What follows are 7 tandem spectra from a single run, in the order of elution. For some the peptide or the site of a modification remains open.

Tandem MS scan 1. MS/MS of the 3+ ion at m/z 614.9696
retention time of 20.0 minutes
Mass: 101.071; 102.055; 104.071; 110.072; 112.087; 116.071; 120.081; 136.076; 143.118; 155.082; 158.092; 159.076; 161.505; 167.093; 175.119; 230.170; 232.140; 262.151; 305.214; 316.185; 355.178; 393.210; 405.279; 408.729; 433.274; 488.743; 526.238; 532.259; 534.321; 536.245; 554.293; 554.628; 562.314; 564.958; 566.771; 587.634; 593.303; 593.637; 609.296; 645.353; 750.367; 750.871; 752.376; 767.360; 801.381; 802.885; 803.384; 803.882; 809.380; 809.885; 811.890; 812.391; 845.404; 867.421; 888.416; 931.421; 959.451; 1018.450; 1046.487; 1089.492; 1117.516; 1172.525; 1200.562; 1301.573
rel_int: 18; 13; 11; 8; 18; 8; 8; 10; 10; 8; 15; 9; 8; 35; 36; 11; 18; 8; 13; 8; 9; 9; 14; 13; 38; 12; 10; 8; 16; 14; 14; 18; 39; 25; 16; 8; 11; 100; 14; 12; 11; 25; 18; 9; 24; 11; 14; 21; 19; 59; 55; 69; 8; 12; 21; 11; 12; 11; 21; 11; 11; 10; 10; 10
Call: unknown

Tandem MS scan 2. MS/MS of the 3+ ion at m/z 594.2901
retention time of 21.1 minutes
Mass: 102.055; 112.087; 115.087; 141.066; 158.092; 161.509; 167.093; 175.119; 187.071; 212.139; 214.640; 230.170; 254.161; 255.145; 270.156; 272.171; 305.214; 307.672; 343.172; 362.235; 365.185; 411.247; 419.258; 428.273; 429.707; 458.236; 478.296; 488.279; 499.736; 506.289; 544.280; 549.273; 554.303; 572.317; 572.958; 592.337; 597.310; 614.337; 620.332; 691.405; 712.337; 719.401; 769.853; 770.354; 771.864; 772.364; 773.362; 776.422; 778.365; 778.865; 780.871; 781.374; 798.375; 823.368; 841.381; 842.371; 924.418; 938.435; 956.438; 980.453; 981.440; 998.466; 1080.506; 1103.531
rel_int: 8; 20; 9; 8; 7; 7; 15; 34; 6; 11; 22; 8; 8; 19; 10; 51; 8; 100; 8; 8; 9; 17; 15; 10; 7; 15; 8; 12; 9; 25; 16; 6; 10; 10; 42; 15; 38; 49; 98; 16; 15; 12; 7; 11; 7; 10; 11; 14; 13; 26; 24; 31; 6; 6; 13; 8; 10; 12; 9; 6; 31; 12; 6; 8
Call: [TMTpro]-GGSNVGM[Oxidation]EDGERPR - 99%
Assigned peaks: {"175.119": "y1", "272.171": "y2", "428.273": "y3", "214.640": "y3++", "614.337": "y5", "307.672": "y5++", "365.185": "y6++", "429.707": "y7++", "362.235": "b1", "419.258": "b2", "506.289": "b3", "620.332": "b4", "719.401": "b5", "776.422": "b6", "158.092": "y1-NH3", "254.161": "y2-H2O", "255.145": "y2-NH3", "411.247": "y3-NH3", "270.156": "y4-H2O++", "597.310": "y5-NH3", "712.337": "y6-NH3", "841.381": "y7-NH3", "998.466": "y9-CH4SO", "488.279": "b3-H2O", "1103.531": "b9-CH4SO", "478.296": "a3", "592.337": "a4", "691.405": "a5", "572.958": "p-CH4SO+++", "187.071": "int. GE", "343.172": "int. GER", "102.055": "immonium E", "112.087": "immonium R-NH3", "305.214": "cleaved tag"}

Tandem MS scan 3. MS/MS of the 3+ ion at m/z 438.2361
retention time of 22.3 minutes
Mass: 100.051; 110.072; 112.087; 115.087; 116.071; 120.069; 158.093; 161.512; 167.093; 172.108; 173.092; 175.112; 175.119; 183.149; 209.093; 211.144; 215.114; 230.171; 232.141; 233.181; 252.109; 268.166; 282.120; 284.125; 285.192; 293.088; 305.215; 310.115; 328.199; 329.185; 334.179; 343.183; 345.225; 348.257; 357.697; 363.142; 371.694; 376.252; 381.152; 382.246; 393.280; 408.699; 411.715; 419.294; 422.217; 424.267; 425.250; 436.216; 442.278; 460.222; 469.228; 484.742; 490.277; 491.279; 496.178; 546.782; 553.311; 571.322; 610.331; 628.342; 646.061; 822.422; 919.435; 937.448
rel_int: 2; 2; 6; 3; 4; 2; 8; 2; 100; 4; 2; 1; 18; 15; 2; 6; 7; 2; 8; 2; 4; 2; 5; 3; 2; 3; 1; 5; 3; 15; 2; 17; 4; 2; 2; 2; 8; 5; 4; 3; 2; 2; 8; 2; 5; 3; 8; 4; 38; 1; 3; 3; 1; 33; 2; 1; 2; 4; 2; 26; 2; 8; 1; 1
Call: unknown

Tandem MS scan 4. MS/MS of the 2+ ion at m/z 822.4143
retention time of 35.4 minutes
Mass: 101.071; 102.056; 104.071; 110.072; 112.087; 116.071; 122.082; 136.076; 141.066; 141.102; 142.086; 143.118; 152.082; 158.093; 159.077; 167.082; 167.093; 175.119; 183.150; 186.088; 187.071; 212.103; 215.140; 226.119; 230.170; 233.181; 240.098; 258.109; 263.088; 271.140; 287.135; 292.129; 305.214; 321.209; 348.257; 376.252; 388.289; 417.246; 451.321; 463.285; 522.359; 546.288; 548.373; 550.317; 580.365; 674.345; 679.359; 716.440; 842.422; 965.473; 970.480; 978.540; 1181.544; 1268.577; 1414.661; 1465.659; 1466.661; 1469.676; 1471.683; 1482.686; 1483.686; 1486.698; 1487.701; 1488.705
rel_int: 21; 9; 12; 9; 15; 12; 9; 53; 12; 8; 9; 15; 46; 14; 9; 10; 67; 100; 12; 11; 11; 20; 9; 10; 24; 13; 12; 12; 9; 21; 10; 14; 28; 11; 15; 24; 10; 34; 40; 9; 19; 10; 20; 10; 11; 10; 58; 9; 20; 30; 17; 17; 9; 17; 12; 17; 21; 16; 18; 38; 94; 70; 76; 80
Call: [TMTpro]-ASSEYQQELER - 99%
Assigned peaks: {"175.119": "y1", "417.246": "y3", "546.288": "y4", "674.345": "y5", "965.473": "y7", "1181.544": "y9", "1268.577": "y10", "376.252": "b1", "463.285": "b2", "550.317": "b3", "679.359": "b4", "842.422": "b5", "970.480": "b6", "158.093": "y1-NH3", "287.135": "y2-NH3", "348.257": "a1", "101.071": "immonium Q", "102.056": "immonium E", "112.087": "immonium R-NH3", "136.076": "immonium Y", "305.214": "cleaved tag"}

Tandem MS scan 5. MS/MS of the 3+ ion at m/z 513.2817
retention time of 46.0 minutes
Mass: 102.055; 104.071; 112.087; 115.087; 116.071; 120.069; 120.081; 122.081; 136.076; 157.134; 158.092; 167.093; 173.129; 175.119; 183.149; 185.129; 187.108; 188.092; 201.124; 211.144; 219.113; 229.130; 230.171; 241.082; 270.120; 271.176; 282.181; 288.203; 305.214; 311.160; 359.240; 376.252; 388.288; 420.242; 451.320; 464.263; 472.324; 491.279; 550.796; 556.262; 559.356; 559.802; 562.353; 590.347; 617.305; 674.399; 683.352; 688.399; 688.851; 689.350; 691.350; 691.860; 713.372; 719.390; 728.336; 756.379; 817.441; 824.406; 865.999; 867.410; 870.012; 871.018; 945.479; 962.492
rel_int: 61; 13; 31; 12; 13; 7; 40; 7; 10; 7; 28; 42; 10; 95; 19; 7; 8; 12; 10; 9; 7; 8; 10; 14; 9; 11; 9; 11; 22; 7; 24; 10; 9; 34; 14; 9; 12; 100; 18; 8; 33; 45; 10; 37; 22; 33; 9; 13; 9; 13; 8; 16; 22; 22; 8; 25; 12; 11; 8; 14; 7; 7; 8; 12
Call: [TMTpro]-ADVEEESLALR isolated at M+2 - 99%
Assigned peaks: {"175.119": "y1", "288.203": "y2", "359.240": "y3", "472.324": "y4", "559.356": "y5", "688.399": "y6", "817.441": "y7", "376.252": "b1", "491.279": "b2", "590.347": "b3", "719.390": "b4", "158.092": "y1-NH3", "271.176": "y2-NH3", "562.353": "a3", "102.055": "immonium E", "112.087": "immonium R-NH3", "305.214": "cleaved tag"}

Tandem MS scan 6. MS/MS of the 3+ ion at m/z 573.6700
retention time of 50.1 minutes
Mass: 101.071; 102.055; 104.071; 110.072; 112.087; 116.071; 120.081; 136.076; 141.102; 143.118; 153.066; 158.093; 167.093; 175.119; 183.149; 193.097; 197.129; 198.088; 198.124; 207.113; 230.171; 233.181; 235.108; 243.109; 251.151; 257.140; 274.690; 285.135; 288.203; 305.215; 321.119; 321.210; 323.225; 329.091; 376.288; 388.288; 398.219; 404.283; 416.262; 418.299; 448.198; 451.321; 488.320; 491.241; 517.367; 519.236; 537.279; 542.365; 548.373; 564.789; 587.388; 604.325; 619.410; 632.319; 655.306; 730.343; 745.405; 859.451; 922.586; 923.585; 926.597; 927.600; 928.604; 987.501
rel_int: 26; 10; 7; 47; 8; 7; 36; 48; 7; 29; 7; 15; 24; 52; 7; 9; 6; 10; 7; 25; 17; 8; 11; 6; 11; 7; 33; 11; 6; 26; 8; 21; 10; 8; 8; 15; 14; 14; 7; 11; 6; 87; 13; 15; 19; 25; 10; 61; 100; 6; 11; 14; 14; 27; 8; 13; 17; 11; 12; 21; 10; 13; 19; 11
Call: AYFHLLNQIAPK[TMTpro] - 99%
Assigned peaks: {"451.321": "y1", "548.373": "y2", "274.690": "y2++", "619.410": "y3", "235.108": "b2", "519.236": "b4", "632.319": "b5", "745.405": "b6", "859.451": "b7", "987.501": "b8", "207.113": "a2", "491.241": "a4", "604.325": "a5", "243.109": "int. NQ", "251.151": "int. HL", "257.140": "int. FH-CO", "285.135": "int. FH", "398.219": "int. FHL", "448.198": "int. YFH", "101.071": "immonium Q", "110.072": "immonium H", "120.081": "immonium F", "136.076": "immonium Y", "305.215": "cleaved tag"}

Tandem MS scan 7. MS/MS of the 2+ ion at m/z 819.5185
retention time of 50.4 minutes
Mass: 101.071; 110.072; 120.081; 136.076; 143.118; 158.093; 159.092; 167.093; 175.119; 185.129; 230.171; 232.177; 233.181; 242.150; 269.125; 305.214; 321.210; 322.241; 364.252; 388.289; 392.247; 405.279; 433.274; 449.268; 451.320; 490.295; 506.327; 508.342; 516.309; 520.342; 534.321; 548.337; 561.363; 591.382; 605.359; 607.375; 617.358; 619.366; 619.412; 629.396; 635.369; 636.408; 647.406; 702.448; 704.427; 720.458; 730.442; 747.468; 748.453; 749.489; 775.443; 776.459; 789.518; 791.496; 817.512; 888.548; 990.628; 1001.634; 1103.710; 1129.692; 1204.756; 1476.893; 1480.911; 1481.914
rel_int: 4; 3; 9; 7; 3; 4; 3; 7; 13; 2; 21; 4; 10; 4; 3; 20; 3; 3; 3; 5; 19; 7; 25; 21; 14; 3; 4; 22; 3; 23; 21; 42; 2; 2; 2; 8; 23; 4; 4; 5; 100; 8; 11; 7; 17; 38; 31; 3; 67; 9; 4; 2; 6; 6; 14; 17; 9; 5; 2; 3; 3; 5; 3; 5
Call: [TMTpro]-QTIGLALQGK[TMTpro] isolated at M+1 - 99%
Assigned peaks: {"451.320": "y1", "508.342": "y2", "749.489": "y4", "990.628": "y7", "1103.710": "y8", "1204.756": "y9", "433.274": "b1", "534.321": "b2", "647.406": "b3", "704.427": "b4", "817.512": "b5", "888.548": "b6", "1001.634": "b7", "1129.692": "b8", "516.309": "b2-H2O", "629.396": "b3-H2O", "405.279": "a1", "506.327": "a2", "619.412": "a3", "789.518": "a5", "242.150": "int. GLA", "101.071": "immonium Q", "305.214": "cleaved tag"}

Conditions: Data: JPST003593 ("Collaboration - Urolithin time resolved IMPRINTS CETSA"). Sample from Homo sapiens. Proteolysis was carried out with trypsin. The mass spectrometer used was Q Exactive, with HCD as the fragmentation method.